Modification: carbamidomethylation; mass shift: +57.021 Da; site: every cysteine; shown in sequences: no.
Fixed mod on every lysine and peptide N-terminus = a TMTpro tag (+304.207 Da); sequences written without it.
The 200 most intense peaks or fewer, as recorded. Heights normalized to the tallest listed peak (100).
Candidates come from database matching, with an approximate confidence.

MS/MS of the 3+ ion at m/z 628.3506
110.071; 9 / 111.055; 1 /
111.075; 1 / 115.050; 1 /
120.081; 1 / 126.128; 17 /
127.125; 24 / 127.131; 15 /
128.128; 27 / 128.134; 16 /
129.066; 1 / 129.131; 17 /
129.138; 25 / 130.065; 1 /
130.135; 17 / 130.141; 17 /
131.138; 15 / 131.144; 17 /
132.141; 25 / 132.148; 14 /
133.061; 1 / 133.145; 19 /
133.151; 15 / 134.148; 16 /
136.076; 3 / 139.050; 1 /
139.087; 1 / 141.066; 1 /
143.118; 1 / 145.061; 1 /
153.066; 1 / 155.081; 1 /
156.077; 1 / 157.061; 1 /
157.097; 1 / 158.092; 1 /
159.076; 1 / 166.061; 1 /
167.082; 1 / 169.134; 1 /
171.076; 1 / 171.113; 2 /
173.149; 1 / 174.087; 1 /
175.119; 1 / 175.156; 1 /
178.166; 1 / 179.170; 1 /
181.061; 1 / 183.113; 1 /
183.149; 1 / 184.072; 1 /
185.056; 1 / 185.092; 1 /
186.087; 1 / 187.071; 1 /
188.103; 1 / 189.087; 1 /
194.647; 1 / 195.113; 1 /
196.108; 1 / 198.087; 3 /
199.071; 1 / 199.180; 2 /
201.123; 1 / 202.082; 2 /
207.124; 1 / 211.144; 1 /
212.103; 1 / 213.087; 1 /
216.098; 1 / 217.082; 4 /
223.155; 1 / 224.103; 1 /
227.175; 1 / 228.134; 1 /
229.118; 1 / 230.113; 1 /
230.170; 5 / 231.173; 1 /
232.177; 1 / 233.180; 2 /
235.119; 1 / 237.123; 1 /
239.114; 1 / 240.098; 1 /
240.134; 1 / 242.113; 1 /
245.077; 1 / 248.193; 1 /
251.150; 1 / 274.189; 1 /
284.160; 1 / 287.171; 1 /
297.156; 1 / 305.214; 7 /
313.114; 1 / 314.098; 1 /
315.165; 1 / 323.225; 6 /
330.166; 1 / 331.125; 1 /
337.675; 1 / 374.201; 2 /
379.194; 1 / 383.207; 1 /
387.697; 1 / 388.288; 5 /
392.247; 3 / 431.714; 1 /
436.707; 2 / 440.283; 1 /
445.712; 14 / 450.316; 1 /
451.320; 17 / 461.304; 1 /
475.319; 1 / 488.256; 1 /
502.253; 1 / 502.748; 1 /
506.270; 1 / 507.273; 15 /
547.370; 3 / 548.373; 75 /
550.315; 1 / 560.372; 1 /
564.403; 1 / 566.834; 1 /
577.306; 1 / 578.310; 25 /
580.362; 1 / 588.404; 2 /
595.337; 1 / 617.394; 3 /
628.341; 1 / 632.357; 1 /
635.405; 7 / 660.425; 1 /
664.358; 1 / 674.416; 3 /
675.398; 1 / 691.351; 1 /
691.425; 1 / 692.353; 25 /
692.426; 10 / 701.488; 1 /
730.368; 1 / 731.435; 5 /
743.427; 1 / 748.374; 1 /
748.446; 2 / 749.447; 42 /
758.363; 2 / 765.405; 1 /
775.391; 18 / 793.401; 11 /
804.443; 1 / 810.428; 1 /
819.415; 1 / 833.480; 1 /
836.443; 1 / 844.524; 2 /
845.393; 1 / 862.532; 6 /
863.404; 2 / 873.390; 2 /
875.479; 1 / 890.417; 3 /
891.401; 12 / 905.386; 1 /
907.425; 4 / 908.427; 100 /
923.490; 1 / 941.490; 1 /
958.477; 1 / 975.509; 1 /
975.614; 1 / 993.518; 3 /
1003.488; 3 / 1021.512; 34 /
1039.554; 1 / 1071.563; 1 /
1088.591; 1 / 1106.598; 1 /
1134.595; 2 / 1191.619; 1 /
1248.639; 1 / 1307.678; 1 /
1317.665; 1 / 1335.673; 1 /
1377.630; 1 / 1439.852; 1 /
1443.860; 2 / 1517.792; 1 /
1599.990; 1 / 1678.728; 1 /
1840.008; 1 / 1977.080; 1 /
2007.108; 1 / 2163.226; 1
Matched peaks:
451.320,y1
548.373,y2
635.405,y3
692.426,y4
749.447,y5
862.532,y6
975.614,y7
392.247,b1
507.273,b2
578.310,b3
692.353,b4
793.401,b5
908.427,b6
1021.512,b7
1134.595,b8
1191.619,b9
1248.639,b10
1335.673,b11
617.394,y3-H2O
674.416,y4-H2O
675.398,y4-NH3
731.435,y5-H2O
844.524,y6-H2O
775.391,b5-H2O
890.417,b6-H2O
891.401,b6-NH3
1317.665,b11-H2O
550.315,a3
664.358,a4
765.405,a5
993.518,a7
1106.598,a8
1307.678,a11
115.050,int GG
143.118,int IG-CO
145.061,int GS
157.097,int SP-CO
158.092,int AN-CO
159.076,int DA-CO
167.082,int SP-H2O
171.113,int IG
184.072,int GGS-H2O
185.092,int SP
186.087,int AN
187.071,int DA
188.103,int NT-CO
189.087,int TD-CO
198.087,int NT-H2O
199.071,int TD-H2O
199.180,int LI-CO
201.123,int DL-CO
202.082,int GGS
216.098,int NT
217.082,int TD
224.103,int GSP-H2O
227.175,int LI
228.134,int IGG
229.118,int DL
242.113,int GSP
313.114,int NTD-H2O
315.165,int IGGS
330.166,int TDL
331.125,int NTD
305.214,whole tag
126.128,reporter ion
127.125,reporter ion
127.131,reporter ion
128.128,reporter ion
128.134,reporter ion
129.131,reporter ion
129.138,reporter ion
130.135,reporter ion
130.141,reporter ion
131.138,reporter ion
131.144,reporter ion
132.141,reporter ion
132.148,reporter ion
133.145,reporter ion
133.151,reporter ion
134.148,reporter ion
Potential peptides:
* SDANTDLIGGSPK (confidence 0.99)
Calculated mass: 1882.0293 Da
Intensity explained: 85%
Backbone bonds with an ion: 12 of 12
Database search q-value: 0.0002
Protein: Monocarboxylate transporter 1 (Slc16a1, P53987)
Position in protein: 220-232
Protein's organism: Rattus norvegicus
Order not fixed by the main ion series: none

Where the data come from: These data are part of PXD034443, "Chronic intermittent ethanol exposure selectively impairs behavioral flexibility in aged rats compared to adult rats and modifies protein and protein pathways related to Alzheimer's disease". Organism of origin: Rattus norvegicus. Sample conditions: material: hippocampus; time: young adult (8 weeks old at start); tmt mix: ethanol gavage and water gavage rats; fraction: 22. Proteins were digested with trypsin. Measurements were performed with Q Exactive HF as the instrument.